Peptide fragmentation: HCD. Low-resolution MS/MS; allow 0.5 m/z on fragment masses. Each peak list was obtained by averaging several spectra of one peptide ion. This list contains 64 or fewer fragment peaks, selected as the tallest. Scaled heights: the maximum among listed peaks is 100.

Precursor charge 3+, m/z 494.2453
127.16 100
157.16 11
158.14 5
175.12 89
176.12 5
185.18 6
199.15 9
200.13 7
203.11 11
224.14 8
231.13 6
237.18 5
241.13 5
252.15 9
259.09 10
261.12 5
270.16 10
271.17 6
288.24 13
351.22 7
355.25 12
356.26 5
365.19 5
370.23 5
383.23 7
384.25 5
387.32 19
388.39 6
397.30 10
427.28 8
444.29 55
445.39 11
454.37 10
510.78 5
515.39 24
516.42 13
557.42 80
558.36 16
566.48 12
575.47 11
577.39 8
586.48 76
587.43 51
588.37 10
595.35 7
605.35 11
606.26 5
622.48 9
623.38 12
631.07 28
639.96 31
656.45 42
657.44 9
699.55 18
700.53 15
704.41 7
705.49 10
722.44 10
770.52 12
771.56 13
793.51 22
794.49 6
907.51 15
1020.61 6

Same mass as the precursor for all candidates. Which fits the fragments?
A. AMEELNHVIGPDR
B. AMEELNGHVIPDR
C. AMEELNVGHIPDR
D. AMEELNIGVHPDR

Option A. The b and y ions that match come to 15 for A, 12 for B, 12 for C and 13 for D.

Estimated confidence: almost certain
Ion assignments: 387.32 = y3, 444.29 = y4, 557.42 = y5, 656.45 = y6, 793.51 = y7, 397.30 = y7++, 907.51 = y8, 1020.61 = y9, 575.47 = y10++, 639.96 = y11++, 705.49 = y12++, 203.11 = b2, 157.16 = y1-H2O, 370.23 = y3-NH3, 566.48 = y10-H2O++, 631.07 = y11-H2O++, 185.18 = b2-H2O, 175.12 = y1 or a2, 427.28 = y4-NH3 or y11+++, 445.39 = y4 isotope, 558.36 = y5 isotope, 657.44 = y6 isotope, 794.49 = y7 isotope